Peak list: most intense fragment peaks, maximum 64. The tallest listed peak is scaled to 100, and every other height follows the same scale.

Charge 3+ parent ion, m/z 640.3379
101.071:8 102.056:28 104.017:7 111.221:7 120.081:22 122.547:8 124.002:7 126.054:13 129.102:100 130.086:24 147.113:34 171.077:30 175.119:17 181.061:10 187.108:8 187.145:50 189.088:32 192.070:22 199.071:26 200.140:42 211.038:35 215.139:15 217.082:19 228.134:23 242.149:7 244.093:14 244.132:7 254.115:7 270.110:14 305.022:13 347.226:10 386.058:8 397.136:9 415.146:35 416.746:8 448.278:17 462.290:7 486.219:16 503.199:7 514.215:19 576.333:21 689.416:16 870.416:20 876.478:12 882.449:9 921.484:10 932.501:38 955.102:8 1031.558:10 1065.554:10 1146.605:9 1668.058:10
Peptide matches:
1) ESTDVIKDVGGELQTSIK (0.99)
PTMs: none
Precursor error: +1.2 ppm
Matched intensity: 50%
Backbone bonds with an ion: 9 of 17
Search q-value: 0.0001
Source protein: Uncharacterized membrane protein YhaH (yhaH, O07516)
Residues: 68-85
Organism: Bacillus subtilis
Stretches of unproven order: E1-S2, T3-K7, G10-E12, S16-I17
Peaks accounted for: 101.07 is Imm-Q, 102.06 is a1, 129.10 is y1-H2O, 130.09 is y1-NH3, 147.11 is y1, 189.09 is a2, 199.07 is b2-H2O, 217.08 is b2, 244.09 is internal GGE, 347.23 is y3, 415.15 is b4-H2O, 448.28 is y4, 514.22 is b5-H2O, 576.33 is y5, 689.42 is y6, 870.42 is b8-H2O, 932.50 is y9, 1031.56 is y10, 1146.61 is y11

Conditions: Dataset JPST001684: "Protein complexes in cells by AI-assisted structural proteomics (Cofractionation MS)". The sample analysed here came from Bacillus subtilis subsp. subtilis str. 168. Conditions of this sample: strain: 168. Digestion of the proteins employed trypsin. The instrument in this experiment was Q Exactive.